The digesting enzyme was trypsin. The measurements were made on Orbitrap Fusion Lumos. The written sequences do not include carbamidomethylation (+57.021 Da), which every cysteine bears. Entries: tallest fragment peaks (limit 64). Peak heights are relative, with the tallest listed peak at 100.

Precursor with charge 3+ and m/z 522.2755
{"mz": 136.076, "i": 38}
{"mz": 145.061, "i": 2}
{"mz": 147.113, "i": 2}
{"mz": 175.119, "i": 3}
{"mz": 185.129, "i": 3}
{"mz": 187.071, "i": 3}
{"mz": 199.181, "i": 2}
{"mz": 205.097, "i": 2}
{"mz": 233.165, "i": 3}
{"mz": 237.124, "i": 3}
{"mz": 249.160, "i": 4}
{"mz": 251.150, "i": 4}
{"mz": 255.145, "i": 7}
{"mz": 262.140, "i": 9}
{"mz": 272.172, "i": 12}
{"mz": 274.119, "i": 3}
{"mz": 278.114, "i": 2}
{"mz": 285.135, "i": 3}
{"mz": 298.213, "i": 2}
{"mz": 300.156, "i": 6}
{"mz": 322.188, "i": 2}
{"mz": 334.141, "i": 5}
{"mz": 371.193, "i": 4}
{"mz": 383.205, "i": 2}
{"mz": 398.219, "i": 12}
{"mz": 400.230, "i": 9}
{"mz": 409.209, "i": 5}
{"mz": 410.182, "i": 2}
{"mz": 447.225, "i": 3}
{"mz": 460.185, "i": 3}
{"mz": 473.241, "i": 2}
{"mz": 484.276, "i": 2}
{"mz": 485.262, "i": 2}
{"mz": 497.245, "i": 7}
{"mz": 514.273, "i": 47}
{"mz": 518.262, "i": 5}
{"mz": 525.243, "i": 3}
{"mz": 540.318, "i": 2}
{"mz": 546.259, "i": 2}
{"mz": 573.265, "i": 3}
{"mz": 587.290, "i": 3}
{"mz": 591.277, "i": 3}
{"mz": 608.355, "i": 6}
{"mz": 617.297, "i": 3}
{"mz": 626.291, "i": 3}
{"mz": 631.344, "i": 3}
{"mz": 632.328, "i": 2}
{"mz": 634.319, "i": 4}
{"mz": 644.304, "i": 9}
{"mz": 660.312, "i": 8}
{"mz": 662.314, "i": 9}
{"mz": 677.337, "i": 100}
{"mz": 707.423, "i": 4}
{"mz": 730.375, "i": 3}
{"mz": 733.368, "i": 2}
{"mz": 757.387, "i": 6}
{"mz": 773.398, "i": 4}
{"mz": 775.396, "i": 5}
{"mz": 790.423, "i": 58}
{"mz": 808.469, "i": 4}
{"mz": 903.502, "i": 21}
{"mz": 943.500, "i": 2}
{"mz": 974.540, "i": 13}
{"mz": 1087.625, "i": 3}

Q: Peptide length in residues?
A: 14 residues.

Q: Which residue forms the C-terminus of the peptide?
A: R (arginine).

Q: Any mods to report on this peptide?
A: No.

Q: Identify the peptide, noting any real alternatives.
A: GSFGELALLYNQPR
How sure: very high
Alternatives: none

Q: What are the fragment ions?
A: 677.337 = y5+ | 790.423 = y6+ | 514.273 = y4+ | 136.076 = immonium Y | 903.502 = y7+ | 974.540 = y8+ | 272.172 = y2+ | 644.304 = b7-H2O+ | 400.230 = y3+ | 662.314 = b7+ | 660.312 = y5-NH3+ | 497.245 = y4-NH3+ | 255.145 = y2-NH3+ | 757.387 = b8-H2O+ | 300.156 = internal GEL | 775.396 = b8+ | 334.141 = internal FGE | 371.193 = internal GELA | 773.398 = y6-NH3+ | 634.319 = a7+ | 573.265 = b6-H2O+ | 591.277 = b6+ | 175.119 = y1+ | 1087.625 = y9+ | 274.119 = b3-H2O+ | 187.071 = internal GE | 460.185 = b5-H2O+ | 185.129 = internal LA | 447.225 = internal FGEL | 145.061 = b2+ | 278.114 = internal YN | 205.097 = internal FG | 298.213 = internal LAL | 383.205 = y3-NH3+